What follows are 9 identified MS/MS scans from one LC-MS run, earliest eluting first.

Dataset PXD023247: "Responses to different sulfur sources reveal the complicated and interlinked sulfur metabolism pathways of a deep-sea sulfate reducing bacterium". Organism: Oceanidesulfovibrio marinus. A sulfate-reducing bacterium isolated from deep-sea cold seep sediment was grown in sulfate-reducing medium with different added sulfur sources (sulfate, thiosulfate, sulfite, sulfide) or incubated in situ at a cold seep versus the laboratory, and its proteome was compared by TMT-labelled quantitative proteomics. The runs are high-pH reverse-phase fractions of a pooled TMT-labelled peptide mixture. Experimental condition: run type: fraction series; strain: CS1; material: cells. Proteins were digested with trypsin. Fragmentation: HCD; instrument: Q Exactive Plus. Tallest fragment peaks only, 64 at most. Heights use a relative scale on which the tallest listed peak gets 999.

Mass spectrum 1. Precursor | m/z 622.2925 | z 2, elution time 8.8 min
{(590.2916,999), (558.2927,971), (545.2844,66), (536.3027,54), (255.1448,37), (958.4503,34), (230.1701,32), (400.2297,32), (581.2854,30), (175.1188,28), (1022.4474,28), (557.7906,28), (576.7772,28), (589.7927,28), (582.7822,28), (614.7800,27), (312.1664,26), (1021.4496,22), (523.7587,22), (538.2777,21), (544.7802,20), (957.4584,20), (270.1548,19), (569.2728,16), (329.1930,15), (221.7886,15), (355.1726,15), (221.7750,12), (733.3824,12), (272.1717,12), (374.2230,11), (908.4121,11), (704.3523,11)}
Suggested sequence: (+229.16)-GGGYGM(+15.99)M(+15.99)GPR, strong
Modifications: a TMT 6/10/11-plex tag on the N-terminus, oxidation on M6 and oxidation on M7 | Precursor mass error: +1.3 ppm | Cleavages seen: 3 of 9
Fragment ions: y1 175.1188, cleaved tag 230.1701, y2-NH3 255.1448, y2 272.1717, y3-NH3 312.1664, y3 329.1930, precursor-CH4SO(2+) 590.2916, b6-CH4SO 704.3523, b8-CH4SO 908.4121

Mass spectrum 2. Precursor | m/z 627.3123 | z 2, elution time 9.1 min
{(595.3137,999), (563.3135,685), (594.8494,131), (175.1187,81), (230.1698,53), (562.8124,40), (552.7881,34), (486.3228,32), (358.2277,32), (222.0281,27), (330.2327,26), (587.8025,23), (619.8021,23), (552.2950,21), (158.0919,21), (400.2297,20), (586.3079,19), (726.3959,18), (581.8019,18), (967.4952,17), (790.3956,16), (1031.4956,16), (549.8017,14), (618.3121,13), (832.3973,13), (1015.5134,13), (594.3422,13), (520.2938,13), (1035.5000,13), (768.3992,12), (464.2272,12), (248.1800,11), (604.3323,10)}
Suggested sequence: (+229.16)-QM(+15.99)VGEM(+15.99)AAR, strong
Modifications: a TMT 6/10/11-plex tag on the N-terminus, oxidation on M2 and oxidation on M6 | Precursor mass error: -0.5 ppm | Cleavages seen: 4 of 8 | Source protein: Large ribosomal subunit protein uL6 (rplF, A0A6P1ZCN2)
Fragment ions: y1-NH3 158.0919, y1 175.1187, cleaved tag 230.1698, a1 330.2327, b1 358.2277, y4-CH4SO 400.2297, y4 464.2272, precursor-CH4SO(2+) 595.3137, b3 604.3323, precursor-H2O(2+) 618.3121, b5-CH4SO 726.3959, b5 790.3956, y8-CH4SO 832.3973

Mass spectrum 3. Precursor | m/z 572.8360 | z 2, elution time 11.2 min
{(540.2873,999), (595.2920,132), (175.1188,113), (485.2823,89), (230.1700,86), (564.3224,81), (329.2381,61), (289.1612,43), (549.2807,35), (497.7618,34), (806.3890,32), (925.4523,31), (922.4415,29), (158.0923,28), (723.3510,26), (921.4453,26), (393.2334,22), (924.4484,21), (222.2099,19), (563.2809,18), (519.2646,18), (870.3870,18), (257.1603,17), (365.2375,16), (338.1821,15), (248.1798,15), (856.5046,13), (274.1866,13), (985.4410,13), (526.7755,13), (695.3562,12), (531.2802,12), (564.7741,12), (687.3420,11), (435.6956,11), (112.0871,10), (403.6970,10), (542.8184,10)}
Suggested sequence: (+229.16)-RLEVENR, strong
Modifications: a TMT 6/10/11-plex tag on the N-terminus | Precursor mass error: +1.0 ppm | Cleavages seen: 2 of 6 | Source protein: Flagellar motor switch protein FliG (fliG, A0A6P1ZDN9)
Fragment ions: R-NH3 immonium 112.0871, y1-NH3 158.0923, y1 175.1188, cleaved tag 230.1700, y2 289.1612, precursor-NH3(2+) 564.3224, b5 856.5046
Looks chimeric with: (+229.16)-YSDQM(+15.99)VR (2+, m/z 572.29): y2 274.1866, y4 549.2807, b3 595.2920, b4 723.3510, b5 870.3870

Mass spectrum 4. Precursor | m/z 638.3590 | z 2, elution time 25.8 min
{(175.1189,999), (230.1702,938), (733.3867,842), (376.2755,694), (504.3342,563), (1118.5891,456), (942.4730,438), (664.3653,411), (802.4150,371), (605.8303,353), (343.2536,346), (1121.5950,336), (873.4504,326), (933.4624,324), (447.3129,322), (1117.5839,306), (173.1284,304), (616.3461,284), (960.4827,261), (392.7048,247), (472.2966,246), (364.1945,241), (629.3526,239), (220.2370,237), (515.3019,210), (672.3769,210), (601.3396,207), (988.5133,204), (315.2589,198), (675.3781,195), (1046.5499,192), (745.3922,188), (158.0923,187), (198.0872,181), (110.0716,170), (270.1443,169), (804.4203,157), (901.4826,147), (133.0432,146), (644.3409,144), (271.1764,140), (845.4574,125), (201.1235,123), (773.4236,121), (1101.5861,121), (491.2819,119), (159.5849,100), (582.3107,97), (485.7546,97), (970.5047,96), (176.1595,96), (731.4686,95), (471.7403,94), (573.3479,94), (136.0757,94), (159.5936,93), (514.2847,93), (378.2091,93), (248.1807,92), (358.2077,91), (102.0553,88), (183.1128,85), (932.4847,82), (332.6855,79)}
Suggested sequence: (+229.16)-LEEATQSLR, very strong
Modifications: a TMT 6/10/11-plex tag on the N-terminus | Precursor mass error: +0.1 ppm | Cleavages seen: 8 of 8 | Source protein: Sigma-54-dependent Fis family transcriptional regulator (DQK91_20225, A0A6P1ZF02)
Fragment ions: E immonium 102.0553, y1-NH3 158.0923, y1 175.1189, cleaved tag 230.1702, y2-NH3 271.1764, a1 315.2589, b1 343.2536, y3-NH3 358.2077, b2 472.2966, a3 573.3479, b3 601.3396, precursor-H2O(2+) 629.3526, b4 672.3769, y6 675.3781, b5 773.4236, y7 804.4203, b6 901.4826, y8 933.4624, b7-H2O 970.5047, b7 988.5133

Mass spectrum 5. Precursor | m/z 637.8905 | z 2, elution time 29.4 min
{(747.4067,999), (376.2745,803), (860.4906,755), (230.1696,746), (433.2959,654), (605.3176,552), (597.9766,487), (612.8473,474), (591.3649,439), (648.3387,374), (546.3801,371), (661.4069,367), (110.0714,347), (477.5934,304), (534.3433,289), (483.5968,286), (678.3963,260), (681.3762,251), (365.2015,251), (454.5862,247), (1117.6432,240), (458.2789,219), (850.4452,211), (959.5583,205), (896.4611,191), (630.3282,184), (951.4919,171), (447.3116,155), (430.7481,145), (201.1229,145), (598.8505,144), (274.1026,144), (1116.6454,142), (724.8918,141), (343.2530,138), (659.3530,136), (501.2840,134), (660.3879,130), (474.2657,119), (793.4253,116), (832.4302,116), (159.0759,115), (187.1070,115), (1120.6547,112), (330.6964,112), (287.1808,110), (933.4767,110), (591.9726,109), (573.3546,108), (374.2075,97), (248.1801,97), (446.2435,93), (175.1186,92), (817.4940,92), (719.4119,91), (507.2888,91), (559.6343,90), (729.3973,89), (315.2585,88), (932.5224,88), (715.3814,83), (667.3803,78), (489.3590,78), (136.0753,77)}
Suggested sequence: (+229.16)-LDEQLAK(+229.16), strong
Modifications: a TMT 6/10/11-plex tag on the N-terminus and a TMT 6/10/11-plex tag on K7 | Precursor mass error: +1.3 ppm | Cleavages seen: 5 of 6 | Source protein: Signal peptide peptidase SppA (sppA, A0ABX6NLN3)
Fragment ions: cleaved tag 230.1696, a1 315.2585, b1 343.2530, y1 376.2745, y2 447.3116, b2 458.2789, b4 715.3814, y5 817.4940, y6 932.5224
Looks chimeric with: (+229.16)-TDTTVLVTGDSGTGK(+229.16) (3+, m/z 637.35): y2 433.2959, b2 446.2435, y3 534.3433, y4 591.3649, b4 648.3387, y5 678.3963, b5 747.4067, y6 793.4253, y7 850.4452, b6 860.4906, y8 951.4919, b7 959.5583

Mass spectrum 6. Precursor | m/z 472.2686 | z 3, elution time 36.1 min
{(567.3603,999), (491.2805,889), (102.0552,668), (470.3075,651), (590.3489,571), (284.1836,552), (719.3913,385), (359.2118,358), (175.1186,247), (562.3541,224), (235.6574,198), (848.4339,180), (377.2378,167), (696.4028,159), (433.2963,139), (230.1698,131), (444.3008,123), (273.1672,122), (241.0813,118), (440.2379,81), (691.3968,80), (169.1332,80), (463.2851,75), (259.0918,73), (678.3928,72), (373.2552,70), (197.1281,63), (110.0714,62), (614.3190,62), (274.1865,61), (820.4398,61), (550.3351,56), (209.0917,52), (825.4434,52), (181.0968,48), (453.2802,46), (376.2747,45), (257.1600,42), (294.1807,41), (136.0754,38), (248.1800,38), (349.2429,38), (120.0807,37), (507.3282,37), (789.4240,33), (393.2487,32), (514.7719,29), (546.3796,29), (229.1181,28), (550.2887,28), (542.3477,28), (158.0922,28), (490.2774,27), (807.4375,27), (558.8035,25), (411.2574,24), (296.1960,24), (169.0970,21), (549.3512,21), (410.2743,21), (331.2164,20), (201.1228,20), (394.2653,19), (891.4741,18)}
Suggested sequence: (+229.16)-FNVEEPPVVR, very strong
Modifications: a TMT 6/10/11-plex tag on the N-terminus | Precursor mass error: +1.5 ppm | Cleavages seen: 9 of 9
Fragment ions: E immonium 102.0552, F immonium 120.0807, y1-NH3 158.0922, internal PV-CO 169.1332, y1 175.1186, internal PV 197.1281, internal VE-CO 201.1228, internal VE 229.1181, cleaved tag 230.1698, y4(2+) 235.6574, internal EE-H2O 241.0813, y2-NH3 257.1600, internal EE 259.0918, y2 274.1865, y5(2+) 284.1836, internal PPV 294.1807, internal PVV 296.1960, a1 349.2429, y3 373.2552, b1 377.2378, internal PPVV 393.2487, y4-NH3 453.2802, a2 463.2851, y4 470.3075, b2 491.2805, y5-NH3 550.3351, a3 562.3541, y5 567.3603, b3 590.3489, y6-H2O 678.3928, a4 691.3968, y6 696.4028, b4 719.3913, y7-H2O 807.4375, a5 820.4398, y7 825.4434, b5 848.4339

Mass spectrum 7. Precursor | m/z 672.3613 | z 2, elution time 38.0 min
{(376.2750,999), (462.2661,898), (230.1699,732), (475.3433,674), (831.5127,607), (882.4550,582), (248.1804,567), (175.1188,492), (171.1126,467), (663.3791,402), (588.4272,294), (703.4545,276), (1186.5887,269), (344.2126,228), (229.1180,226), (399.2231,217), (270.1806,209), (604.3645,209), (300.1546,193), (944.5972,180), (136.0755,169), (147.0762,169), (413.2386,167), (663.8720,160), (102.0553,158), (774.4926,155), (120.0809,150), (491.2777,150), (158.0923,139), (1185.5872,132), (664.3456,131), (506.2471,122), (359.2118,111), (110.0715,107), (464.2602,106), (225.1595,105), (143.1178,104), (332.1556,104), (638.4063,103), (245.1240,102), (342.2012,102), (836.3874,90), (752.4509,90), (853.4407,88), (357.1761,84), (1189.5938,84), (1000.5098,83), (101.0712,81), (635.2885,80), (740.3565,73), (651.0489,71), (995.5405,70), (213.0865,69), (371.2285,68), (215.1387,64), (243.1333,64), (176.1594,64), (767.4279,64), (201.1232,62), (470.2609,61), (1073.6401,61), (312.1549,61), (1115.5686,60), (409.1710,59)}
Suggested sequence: (+229.16)-NFIYDISSR, very strong
Modifications: a TMT 6/10/11-plex tag on the N-terminus | Precursor mass error: -0.3 ppm | Cleavages seen: 7 of 8
Fragment ions: F immonium 120.0809, Y immonium 136.0755, y1-NH3 158.0923, y1 175.1188, cleaved tag 230.1699, y2-NH3 245.1240, y3-NH3 332.1556, b1 344.2126, y4 462.2661, b2 491.2777, b3 604.3645, y6 740.3565, b4 767.4279, y7 853.4407, b5 882.4550, b6 995.5405, y8 1000.5098

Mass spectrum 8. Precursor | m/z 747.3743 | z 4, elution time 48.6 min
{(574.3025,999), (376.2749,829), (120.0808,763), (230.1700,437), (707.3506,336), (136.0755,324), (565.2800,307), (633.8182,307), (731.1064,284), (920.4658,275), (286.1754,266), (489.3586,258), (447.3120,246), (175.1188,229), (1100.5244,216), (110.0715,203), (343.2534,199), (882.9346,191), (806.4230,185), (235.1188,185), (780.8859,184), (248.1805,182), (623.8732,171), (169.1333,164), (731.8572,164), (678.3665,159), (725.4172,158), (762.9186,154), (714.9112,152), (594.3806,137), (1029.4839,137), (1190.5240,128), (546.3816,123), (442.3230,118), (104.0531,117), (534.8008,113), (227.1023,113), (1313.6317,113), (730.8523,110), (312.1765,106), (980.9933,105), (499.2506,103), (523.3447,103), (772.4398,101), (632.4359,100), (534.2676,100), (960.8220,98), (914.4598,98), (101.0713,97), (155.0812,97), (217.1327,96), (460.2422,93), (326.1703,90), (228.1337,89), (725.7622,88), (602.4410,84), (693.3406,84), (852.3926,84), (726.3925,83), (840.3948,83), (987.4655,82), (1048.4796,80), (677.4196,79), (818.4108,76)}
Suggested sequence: (+229.16)-TQDPHSATAQFFINVADNNFLNHR, strong
Modifications: a TMT 6/10/11-plex tag on the N-terminus | Precursor mass error: -0.1 ppm | Cleavages seen: 11 of 23 | Source protein: Peptidyl-prolyl cis-trans isomerase (DQK91_13700, A0A6P1ZFC3)
Fragment ions: Q immonium 101.0713, H immonium 110.0715, F immonium 120.0808, y1 175.1188, cleaved tag 230.1700, y2 312.1765, b8(2+) 534.2676, b3 574.3025, b10(2+) 633.8182, b11(2+) 707.3506, b12(2+) 780.8859, y7 914.4598, y8 1029.4839, y9 1100.5244, y11 1313.6317

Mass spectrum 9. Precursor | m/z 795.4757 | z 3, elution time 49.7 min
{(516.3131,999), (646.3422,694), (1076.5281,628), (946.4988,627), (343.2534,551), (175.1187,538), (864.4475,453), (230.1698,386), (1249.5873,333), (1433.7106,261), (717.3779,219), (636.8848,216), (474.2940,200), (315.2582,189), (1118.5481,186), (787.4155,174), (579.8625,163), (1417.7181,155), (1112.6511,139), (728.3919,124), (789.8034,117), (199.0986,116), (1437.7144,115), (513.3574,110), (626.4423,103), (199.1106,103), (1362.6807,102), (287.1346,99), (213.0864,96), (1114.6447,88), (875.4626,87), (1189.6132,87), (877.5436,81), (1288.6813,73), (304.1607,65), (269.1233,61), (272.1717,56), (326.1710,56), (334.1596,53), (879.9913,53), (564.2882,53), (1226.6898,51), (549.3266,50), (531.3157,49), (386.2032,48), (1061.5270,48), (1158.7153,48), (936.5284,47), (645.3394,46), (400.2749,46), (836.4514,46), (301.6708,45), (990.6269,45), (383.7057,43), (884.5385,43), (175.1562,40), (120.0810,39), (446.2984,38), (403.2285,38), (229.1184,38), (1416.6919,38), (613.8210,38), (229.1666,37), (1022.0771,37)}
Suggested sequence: (+229.16)-IGIIGGSGLDNPAIFTK(+229.16)PR, very strong
Modifications: a TMT 6/10/11-plex tag on the N-terminus and a TMT 6/10/11-plex tag on K17 | Precursor mass error: +2.5 ppm | Cleavages seen: 11 of 18
Fragment ions: F immonium 120.0810, y1 175.1187, cleaved tag 230.1698, y2 272.1717, a1 315.2582, b1 343.2534, b2 400.2749, b3 513.3574, y8(2+) 579.8625, b4 626.4423, y9(2+) 636.8848, precursor-NH3(3+) 789.8034, y5 877.5436, y15(2+) 879.9913, b8 884.5385, y16(2+) 936.5284, y6 990.6269, b10 1112.6511, y8 1158.7153, b11 1226.6898
Looks chimeric with: (+229.16)-LMGDAFPDLVER (2+, m/z 796.42): y2 304.1607, y3 403.2285, b2 474.2940, y4 516.3131, b3 531.3157, b4 646.3422, b5 717.3779, y6 728.3919, b6 864.4475, y7 875.4626, y8 946.4988, y9 1061.5270, b8 1076.5281, y10 1118.5481, b9 1189.6132, y11 1249.5873, b10 1288.6813, b11 1417.7181